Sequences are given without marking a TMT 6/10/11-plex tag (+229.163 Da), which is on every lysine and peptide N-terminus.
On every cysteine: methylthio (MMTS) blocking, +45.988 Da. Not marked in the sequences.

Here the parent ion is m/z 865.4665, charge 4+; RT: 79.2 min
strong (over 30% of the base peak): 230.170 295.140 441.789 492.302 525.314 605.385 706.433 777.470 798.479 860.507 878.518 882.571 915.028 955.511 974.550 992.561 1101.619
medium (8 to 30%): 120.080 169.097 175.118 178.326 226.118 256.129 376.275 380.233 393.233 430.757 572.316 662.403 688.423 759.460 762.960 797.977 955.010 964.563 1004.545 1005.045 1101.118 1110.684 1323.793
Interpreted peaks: 175.118 y1 +R; 525.314 y5; 882.571 y6 +K; 441.789 y6++; 1110.684 y8 +LD; 1323.793 y10 +NV; 662.403 y10++; 797.977 y13++ +ATV; 915.028 y15++ +AY; 964.563 y16++ +V; 393.233 b1 +Y; 492.302 b2 +V; 605.385 b3 +I; 706.433 b4 +T; 777.470 b5 +A; 878.518 b6 +T; 992.561 b7 +N; 1101.118 y19-H3PO4++; 688.423 b4-H2O; 759.460 b5-H2O; 860.507 b6-H2O; 974.550 b7-H2O; 169.097 internal PA; 226.118 internal PAG; 120.080 imm. F; 230.170 whole tag; 798.479 y13++ isotope; 1101.619 y19-H3PO4++ isotope
Rank 1: YVITATNPAGS(+79.97)FVAYATVNVLDKPGPVR
ID confidence: 95%
Calculated monoisotopic mass: 3457.8416 Da
Intensity explained: 80%
From protein: Titin (Ttn, A2ASS6)
Location: 20063-20090
Order not fixed by the main ion series: P8-F12, A14-Y15, A16-V18, N19-V20, L21-D22, P24-V27

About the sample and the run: Sample source (organism): Mus musculus. Conditions of this sample: strain: C57BL/6J; material: quadriceps muscle; extract: TiO2 phosphopeptide enrichment (acetyl-lysine flow-through); sex: male; mixed groups: young, aged, aged + Corylin, pooled reference. Peptides were generated by digestion with trypsin. Mass spectrometer: Orbitrap Fusion Lumos.